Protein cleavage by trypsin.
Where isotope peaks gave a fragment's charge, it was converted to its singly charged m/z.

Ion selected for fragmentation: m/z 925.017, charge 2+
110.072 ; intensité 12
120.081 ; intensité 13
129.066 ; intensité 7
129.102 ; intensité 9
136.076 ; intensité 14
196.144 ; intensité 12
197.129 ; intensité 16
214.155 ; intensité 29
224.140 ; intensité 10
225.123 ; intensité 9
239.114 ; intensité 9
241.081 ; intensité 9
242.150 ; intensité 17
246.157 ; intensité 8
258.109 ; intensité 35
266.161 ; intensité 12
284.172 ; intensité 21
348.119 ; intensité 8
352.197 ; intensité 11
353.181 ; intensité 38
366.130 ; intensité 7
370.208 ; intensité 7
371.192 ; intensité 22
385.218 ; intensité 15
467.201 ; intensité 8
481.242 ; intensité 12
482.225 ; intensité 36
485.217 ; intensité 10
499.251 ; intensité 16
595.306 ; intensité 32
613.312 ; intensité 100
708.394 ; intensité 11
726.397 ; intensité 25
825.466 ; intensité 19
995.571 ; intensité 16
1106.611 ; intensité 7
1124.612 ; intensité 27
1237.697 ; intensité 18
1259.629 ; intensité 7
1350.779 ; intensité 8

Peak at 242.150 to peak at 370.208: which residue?
With a residue mass of 128.059, glutamine (Q) matches the gap of 128.058.

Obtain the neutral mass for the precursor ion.
1848.019 Da = 2 × (m/z − 1.00728).

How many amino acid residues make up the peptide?
A total of 16 residues.

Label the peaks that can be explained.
{"y2": 284.172, "y3": 385.218, "y5": 613.312, "y6": 726.397, "y7": 825.466, "y9": 995.571, "y10": 1124.612, "y11": 1237.697, "y12": 1350.779, "b2": 242.150, "b3": 370.208, "b4": 499.251, "y1-H2O": 129.102, "y2-H2O": 266.161, "b2-H2O": 224.140, "b2-NH3": 225.123, "b3-H2O": 352.197, "b3-NH3": 353.181, "b4-H2O": 481.242, "b4-NH3": 482.225, "b5-NH3": 595.306, "b6-NH3": 708.394, "b10-NH3": 1106.611, "a2": 214.155, "internal-TH": 239.114, "internal-QE": 258.109, "internal-IQE": 371.192, "H immonium": 110.072}

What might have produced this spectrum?
QIQELIEAVVLPMTHK
Estimated probability: 0.99

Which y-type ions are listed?
y2, y3, y5, y6, y7, y9, y10, y11 and y12.